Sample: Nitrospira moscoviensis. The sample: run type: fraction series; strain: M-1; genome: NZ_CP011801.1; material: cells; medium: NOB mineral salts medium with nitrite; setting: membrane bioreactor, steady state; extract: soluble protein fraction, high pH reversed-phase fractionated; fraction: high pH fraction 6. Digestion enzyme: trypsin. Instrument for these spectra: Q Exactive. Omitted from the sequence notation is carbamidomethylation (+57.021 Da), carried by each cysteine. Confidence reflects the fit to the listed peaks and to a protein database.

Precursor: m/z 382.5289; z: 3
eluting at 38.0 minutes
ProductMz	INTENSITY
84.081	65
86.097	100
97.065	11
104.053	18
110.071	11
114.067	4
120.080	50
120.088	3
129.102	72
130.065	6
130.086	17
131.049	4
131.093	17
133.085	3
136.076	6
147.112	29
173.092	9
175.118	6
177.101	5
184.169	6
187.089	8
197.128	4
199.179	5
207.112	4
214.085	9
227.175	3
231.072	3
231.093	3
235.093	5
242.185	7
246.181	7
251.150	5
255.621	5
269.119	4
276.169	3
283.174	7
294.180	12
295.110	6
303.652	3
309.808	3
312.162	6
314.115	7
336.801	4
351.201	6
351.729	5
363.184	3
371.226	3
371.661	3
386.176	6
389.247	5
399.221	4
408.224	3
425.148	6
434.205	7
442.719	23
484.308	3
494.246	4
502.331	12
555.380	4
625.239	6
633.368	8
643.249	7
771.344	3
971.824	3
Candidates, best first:
  KLEICHAM(+15.99)K (0.75)
Neutral mass: 1144.565 Da
Peak labels: 86.097 (Imm-L/I) | 129.102 (y1-H2O) | 84.081 (Imm-K-NH3) | 147.112 (y1) | 104.053 (Imm-M) | 130.086 (y1-NH3) | 110.071 (Imm-H) | 242.185 (b2) | 371.226 (b3) | 484.308 (b4)